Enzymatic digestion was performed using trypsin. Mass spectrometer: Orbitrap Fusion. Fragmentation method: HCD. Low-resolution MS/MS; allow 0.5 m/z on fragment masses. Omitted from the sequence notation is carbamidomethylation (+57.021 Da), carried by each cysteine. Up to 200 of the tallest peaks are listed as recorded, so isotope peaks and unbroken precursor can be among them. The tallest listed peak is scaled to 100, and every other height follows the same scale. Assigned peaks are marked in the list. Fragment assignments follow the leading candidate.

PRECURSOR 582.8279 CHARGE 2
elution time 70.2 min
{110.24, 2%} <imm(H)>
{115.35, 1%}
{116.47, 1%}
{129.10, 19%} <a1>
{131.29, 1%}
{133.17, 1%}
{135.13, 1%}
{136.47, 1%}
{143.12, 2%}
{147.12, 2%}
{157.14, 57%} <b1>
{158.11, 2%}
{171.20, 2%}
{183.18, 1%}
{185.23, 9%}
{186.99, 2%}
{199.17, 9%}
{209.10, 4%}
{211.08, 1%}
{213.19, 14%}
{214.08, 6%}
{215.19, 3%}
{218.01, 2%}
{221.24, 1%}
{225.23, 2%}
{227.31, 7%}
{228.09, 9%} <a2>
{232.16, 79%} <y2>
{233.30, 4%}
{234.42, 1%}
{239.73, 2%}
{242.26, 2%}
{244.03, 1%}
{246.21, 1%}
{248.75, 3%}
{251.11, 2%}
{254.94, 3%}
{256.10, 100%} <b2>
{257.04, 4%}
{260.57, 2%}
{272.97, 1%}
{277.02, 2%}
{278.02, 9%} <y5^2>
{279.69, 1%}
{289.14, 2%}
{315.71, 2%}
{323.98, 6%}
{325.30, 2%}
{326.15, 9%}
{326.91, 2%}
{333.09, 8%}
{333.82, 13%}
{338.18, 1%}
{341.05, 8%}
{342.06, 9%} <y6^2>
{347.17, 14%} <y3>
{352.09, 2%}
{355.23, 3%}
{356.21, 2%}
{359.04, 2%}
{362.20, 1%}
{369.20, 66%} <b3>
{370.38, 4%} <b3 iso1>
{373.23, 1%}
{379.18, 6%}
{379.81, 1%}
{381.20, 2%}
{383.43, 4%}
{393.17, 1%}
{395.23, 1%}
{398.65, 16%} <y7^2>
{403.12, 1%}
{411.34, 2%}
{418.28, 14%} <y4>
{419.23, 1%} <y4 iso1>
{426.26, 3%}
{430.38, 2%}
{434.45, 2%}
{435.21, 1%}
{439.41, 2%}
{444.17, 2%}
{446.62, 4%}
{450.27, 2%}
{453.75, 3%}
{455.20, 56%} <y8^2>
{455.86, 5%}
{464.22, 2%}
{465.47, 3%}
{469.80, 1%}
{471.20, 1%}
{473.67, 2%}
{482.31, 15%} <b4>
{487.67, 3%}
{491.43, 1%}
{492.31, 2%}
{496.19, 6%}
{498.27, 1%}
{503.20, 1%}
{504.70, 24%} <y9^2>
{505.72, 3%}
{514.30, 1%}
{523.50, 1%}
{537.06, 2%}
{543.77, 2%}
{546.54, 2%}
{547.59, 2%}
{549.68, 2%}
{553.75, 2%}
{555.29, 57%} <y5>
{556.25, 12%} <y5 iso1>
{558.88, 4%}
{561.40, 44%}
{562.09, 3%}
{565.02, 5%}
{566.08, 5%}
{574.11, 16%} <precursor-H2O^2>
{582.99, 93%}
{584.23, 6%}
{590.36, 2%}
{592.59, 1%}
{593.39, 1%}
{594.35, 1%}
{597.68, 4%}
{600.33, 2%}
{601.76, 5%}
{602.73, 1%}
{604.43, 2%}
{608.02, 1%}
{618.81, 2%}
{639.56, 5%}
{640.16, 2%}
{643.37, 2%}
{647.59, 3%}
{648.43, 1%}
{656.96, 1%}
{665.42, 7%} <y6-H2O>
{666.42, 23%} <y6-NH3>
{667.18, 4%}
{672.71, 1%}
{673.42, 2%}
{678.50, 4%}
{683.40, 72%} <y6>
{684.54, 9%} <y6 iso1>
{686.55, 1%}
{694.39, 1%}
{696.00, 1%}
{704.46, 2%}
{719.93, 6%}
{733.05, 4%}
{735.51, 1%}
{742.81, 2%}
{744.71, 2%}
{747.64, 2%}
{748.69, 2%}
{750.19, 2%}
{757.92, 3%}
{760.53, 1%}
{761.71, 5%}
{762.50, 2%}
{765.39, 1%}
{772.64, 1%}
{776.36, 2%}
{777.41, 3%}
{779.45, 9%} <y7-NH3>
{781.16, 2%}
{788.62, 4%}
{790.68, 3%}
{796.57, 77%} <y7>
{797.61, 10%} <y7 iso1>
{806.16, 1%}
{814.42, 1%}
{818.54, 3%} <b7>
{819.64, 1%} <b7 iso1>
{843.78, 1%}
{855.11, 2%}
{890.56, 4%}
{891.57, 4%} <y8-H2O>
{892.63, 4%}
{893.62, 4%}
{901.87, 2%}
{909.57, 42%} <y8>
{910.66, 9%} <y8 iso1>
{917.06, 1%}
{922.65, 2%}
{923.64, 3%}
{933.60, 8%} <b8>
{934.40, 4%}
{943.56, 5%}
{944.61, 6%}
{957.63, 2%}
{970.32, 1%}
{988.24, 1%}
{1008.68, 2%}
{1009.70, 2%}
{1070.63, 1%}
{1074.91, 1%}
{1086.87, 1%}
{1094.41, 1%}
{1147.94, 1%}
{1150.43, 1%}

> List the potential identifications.
[+43.0058]-LVLLQHADGR - 85%

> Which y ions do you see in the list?
y2, y3, y4, y5, y6, y7, y8 and y9.

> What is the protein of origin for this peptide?
Putative aliphatic sulfonates-binding protein (KEC54_01430, A0AAX3WFX3), residues 164 to 173 (not unique: other genes encoding it, 2).